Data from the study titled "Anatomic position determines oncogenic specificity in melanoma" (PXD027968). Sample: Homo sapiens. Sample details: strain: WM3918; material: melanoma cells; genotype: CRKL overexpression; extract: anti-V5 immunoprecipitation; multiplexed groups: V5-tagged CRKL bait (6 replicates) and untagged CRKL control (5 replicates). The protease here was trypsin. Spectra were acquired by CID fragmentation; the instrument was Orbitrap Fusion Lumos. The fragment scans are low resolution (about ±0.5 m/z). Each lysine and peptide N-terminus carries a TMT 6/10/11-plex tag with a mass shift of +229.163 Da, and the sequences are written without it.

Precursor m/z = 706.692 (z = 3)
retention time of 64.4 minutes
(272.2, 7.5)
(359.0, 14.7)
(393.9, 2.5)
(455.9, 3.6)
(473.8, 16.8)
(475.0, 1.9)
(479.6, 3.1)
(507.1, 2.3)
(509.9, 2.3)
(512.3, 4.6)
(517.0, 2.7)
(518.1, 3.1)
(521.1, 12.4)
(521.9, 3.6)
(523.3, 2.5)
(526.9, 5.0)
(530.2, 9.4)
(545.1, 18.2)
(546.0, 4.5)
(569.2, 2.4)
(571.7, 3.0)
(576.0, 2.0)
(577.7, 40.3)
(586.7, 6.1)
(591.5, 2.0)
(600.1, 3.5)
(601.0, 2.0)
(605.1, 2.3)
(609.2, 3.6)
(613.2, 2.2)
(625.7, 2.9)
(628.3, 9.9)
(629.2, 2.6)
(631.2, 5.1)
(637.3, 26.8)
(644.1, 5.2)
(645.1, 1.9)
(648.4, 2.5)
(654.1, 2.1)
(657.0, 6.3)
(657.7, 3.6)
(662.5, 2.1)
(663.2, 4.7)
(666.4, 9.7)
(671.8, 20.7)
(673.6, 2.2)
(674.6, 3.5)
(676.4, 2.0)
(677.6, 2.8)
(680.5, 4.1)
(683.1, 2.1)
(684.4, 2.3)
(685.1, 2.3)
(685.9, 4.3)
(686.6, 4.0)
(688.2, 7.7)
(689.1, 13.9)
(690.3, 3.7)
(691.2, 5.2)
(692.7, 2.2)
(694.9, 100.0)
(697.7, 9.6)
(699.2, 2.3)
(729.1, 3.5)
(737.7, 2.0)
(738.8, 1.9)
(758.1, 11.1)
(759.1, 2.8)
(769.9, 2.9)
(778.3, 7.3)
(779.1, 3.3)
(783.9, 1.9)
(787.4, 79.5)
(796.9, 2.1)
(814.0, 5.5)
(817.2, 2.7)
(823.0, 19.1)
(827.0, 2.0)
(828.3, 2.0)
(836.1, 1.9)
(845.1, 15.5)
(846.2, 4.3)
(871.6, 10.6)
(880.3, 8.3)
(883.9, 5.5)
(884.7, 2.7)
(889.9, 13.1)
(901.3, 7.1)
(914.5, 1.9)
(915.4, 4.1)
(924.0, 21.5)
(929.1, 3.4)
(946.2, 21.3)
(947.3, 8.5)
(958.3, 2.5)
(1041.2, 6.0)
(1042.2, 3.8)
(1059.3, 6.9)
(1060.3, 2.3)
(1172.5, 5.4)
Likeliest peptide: GTENGVNGTLTSNVADSPR
Assignment confidence: 0.99
Other possibilities: nothing close
Molecular formula: C83[13C]4H145N26[15N]O34 | Explained intensity: 55% | Protein match: Translocating chain-associated membrane protein 1 (TRAM1, Q15629) | Protein positions: 349-367 | Observed mass: 2117.054 Da | Residues the ladder does not order: G1-E3, T9-L10, P18-R19
Explained peaks:
| m/z | ion |
|---|---|
| 359.0 | y3 |
| 473.8 | y9++ or y4 |
| 517.0 | b3 |
| 521.1 | b9-H2O++ or y10-H2O++ |
| 530.2 | y10++ or b9++ |
| 545.1 | y5 |
| 546.0 | y5 M+1 |
| 577.7 | b10-H2O++ |
| 628.3 | b11-H2O++ |
| 631.2 | b4 |
| 637.3 | b11++ |
| 644.1 | y6 |
| 645.1 | y6 M+1 |
| 666.4 | y13++ |
| 671.8 | b12-H2O++ |
| 688.2 | b5 |
| 758.1 | y7 |
| 759.1 | y7 M+1 |
| 787.4 | b14++ or b6 |
| 823.0 | b15++ |
| 845.1 | y8 |
| 846.2 | y8 M+1 |
| 871.6 | b16-H2O++ |
| 880.3 | b16++ |
| 901.3 | b7 |
| 924.0 | b17++ |
| 946.2 | y9 |
| 947.3 | y9 M+1 |
| 958.3 | b8 |
| 1172.5 | b10 |